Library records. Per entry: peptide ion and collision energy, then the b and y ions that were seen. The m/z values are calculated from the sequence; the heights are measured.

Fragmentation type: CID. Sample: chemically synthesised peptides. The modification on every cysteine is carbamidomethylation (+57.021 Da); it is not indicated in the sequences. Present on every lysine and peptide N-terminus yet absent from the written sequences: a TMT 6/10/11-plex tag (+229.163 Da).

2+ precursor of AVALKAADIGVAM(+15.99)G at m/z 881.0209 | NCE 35
[769.987,100] "b12 2+"
[734.469,99] "b11 2+"
[599.882,73] "b8 2+"
[684.934,46] "b10 2+"
[843.505,33] "b13 2+"
[656.424,24] "b9 2+"
[1198.756,21] "b8"
[1311.840,14] "b9"
[1083.729,11] "b7"
[471.313,10] "b3"
[941.655,9] "b5"
[542.368,8] "b7 2+"
[1012.692,7] "b6"
[1467.930,7] "b11"
[400.276,5] "b2"
[563.286,5] "y6"
[584.397,5] "b4"
[1177.645,4] "y10"
[301.207,3] "b1"
[1361.766,3] "y12"
[1368.861,3] "b10"
[1538.967,3] "b12"
[294.112,2] "y3"
[450.202,2] "y5"
[678.313,2] "y7"
[1290.729,2] "y11"
[1460.834,2] "y13"
[749.350,1] "y8"
[820.387,1] "y9"

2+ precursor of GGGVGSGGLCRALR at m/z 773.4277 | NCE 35
[1371.736,100] "b13"
[686.372,53] "b13 2+"
[758.399,40] "b8"
[594.311,27] "b11 2+"
[701.378,27] "b7"
[359.240,20] "y3"
[500.303,20] "b4"
[557.324,20] "b5"
[630.336,20] "y13 2+"
[644.357,20] "b6"
[871.484,20] "b9"
[1187.615,20] "b11"
[401.235,13] "b3"
[515.341,13] "y4"
[1031.514,13] "b10"
[1046.552,13] "y10"
[675.372,7] "y5"
[902.499,7] "y8"
[1145.621,7] "y11"
[1259.664,7] "y13"

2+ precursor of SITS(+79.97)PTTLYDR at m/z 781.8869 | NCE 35
[865.441,100] "y7"
[566.293,12] "y4"
[1388.655,11] "b10"
[667.341,9] "y5"
[430.286,8] "b2"
[1246.572,6] "y10"
[317.202,5] "b1"
[453.209,5] "y3"
[531.334,4] "b3"
[623.789,4] "y10 2+"
[1273.628,4] "b9"
[567.247,3] "y9 2+"
[698.332,3] "b4"
[768.389,3] "y6"
[1133.487,3] "y9"
[1032.440,2] "y8"
[290.146,1] "y2"

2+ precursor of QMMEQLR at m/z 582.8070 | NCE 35
[749.352,100] "b4"
[877.411,92] "b5"
[620.310,73] "b3"
[807.385,72] "y6"
[416.262,63] "y3"
[489.269,52] "b2"
[990.495,47] "b6"
[358.229,43] "b1"
[676.345,29] "y5"
[175.119,19] "y1"
[545.304,12] "y4"
[288.203,7] "y2"
[273.156,2] "y4 2+"
[338.676,2] "y5 2+"